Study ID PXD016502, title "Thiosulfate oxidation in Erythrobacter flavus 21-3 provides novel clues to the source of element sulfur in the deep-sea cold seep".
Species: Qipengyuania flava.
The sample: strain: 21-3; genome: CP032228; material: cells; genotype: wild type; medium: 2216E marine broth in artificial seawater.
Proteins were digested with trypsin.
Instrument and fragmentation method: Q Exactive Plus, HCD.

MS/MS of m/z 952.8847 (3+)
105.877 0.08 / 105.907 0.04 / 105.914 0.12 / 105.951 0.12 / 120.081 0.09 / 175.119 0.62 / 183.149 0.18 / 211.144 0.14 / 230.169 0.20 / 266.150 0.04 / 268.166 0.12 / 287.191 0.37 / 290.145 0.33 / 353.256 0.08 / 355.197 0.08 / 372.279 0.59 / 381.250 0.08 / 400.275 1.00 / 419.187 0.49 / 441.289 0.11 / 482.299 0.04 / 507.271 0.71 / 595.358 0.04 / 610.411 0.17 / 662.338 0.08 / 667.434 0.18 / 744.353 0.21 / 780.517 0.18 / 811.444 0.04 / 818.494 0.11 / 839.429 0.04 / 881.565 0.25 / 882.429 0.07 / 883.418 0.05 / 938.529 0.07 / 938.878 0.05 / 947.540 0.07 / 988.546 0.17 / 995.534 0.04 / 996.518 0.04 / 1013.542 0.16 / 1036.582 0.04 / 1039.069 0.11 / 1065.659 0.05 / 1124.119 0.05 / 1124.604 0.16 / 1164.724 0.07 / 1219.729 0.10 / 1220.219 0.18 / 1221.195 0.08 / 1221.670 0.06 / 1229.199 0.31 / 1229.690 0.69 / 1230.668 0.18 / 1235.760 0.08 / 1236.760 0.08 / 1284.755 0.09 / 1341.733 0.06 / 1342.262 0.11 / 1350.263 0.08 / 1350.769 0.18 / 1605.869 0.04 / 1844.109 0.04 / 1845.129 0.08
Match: (+229.16)-GIPLGITPSVAPLVALDLRPIDEDR [99%]
Theoretical neutral mass: 2855.6323 Da | Cleavages seen: 14 of 24 | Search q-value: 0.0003 | Neutral mass: 2855.632 Da | Order not fixed by the main ion series: P3-L4, P8-S9, P12-D17, L18-R19, P20-D22
Explained peaks:
105.877 0.08 (unknown) / 105.907 0.04 (unknown) / 105.914 0.12 (unknown) / 105.951 0.12 (unknown) / 120.081 0.09 (unknown) / 175.119 0.62 (y(1)) / 183.149 0.18 (int(IP-CO)) / 211.144 0.14 (int(IP)) / 230.169 0.20 (whole tag) / 266.150 0.04 (unknown) / 268.166 0.12 (int(PLG)) / 287.191 0.37 (b(1)) / 290.145 0.33 (y(2)) / 353.256 0.08 (unknown) / 355.197 0.08 (int(PSVA)) / 372.279 0.59 (a(2)) / 381.250 0.08 (int(IPLG)) / 400.275 1.00 (b(2)) / 419.187 0.49 (y(3)) / 441.289 0.11 (unknown) / 482.299 0.04 (int(PLGIT)) / 507.271 0.71 (y(8)^2+) / 595.358 0.04 (unknown) / 610.411 0.17 (b(4)) / 662.338 0.08 (unknown) / 667.434 0.18 (b(5)) / 744.353 0.21 (y(6)) / 780.517 0.18 (b(6)) / 811.444 0.04 (y(14)^2+) / 818.494 0.11 (unknown) / 839.429 0.04 (unknown) / 881.565 0.25 (b(7)) / 882.429 0.07 (unknown) / 883.418 0.05 (y(7)-NH3) / 938.529 0.07 (unknown) / 938.878 0.05 (unknown) / 947.540 0.07 (unknown) / 988.546 0.17 (y(18)^2+) / 995.534 0.04 (y(8)-H2O) / 996.518 0.04 (y(8)-NH3) / 1013.542 0.16 (y(8)) / 1036.582 0.04 (unknown) / 1039.069 0.11 (y(19)^2+) / 1065.659 0.05 (b(9)) / 1124.119 0.05 (y(21)^2+) / 1124.604 0.16 (unknown) / 1164.724 0.07 (b(10)) / 1219.729 0.10 (b(22)^2+) / 1220.219 0.18 (unknown) / 1221.195 0.08 (unknown) / 1221.670 0.06 (unknown) / 1229.199 0.31 (y(23)^2+) / 1229.690 0.69 (y(23)^2+ iso1) / 1230.668 0.18 (unknown) / 1235.760 0.08 (b(11)) / 1236.760 0.08 (b(11) iso1) / 1284.755 0.09 (unknown) / 1341.733 0.06 (unknown) / 1342.262 0.11 (unknown) / 1350.263 0.08 (unknown) / 1350.769 0.18 (unknown) / 1605.869 0.04 (unknown) / 1844.109 0.04 (b(17)) / 1845.129 0.08 (unknown)